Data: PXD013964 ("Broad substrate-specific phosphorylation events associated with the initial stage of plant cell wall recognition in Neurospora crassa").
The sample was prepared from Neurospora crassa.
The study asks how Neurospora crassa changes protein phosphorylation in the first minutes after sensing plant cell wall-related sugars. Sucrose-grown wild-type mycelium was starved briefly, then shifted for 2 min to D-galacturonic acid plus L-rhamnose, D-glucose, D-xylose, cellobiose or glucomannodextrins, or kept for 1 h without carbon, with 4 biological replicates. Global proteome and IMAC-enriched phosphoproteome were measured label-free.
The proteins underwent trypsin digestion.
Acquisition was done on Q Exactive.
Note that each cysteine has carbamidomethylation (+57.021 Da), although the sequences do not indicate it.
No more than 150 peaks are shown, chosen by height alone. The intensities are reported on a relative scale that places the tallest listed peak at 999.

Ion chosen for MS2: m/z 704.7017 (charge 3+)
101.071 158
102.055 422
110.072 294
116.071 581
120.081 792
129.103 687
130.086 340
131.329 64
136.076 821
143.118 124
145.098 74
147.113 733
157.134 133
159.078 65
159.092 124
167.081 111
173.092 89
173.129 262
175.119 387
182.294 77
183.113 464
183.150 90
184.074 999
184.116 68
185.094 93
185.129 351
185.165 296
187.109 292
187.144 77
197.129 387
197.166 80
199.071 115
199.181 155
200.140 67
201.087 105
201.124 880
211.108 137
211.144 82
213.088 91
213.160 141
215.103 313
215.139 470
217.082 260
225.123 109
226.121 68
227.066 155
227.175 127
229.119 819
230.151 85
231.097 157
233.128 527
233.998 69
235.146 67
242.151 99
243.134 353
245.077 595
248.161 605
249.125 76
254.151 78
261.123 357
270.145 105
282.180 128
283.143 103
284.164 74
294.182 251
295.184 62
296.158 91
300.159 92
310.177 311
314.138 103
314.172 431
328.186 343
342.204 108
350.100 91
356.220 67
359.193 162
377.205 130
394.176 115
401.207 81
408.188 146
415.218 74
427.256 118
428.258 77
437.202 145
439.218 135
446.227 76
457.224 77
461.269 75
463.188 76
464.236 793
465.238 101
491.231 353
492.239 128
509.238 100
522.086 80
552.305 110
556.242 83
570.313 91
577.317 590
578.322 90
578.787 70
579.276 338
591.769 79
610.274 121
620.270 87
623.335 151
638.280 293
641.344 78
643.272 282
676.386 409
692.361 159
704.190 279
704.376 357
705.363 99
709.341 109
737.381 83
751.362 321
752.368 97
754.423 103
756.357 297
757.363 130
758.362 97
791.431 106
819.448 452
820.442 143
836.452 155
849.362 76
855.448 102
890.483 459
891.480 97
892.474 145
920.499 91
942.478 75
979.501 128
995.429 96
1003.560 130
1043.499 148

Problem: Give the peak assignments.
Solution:
102.055 → a1
120.081 → immonium F
129.103 → y1-H2O
130.086 → y1-NH3
147.113 → y1
201.124 → a2
211.108 → b2-H2O
229.119 → b2
294.182 → y2
295.184 → y2 isotope
296.158 → ELA-H2O internal
310.177 → b3-H2O
314.172 → ELA internal
328.186 → b3
342.204 → VEL internal
350.100 → SM(ox)D internal
427.256 → ELAI internal
439.218 → b4-H2O
457.224 → b4
463.188 → LSM(ox)D internal
552.305 → b5-H2O
556.242 → y4
570.313 → b5
578.787 → y10++
579.276 → y5-CH4SO
623.335 → b6-H2O
641.344 → b6
643.272 → y5
692.361 → y6-CH4SO
754.423 → b7
756.357 → y6
757.363 → y6 isotope
758.362 → y6 2nd isotope
791.431 → y7-CH4SO
819.448 → y15-H2O++
892.474 → y8-CH4SO
979.501 → y9-CH4SO
1043.499 → y9

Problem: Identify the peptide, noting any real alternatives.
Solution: EVVELAITTLSTVLSM(ox)DFK
Match confidence: fairly high, 90%

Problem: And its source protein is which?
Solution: Proteasome subunit alpha type 6 (pca-1, Q7S051), residues 193 to 211.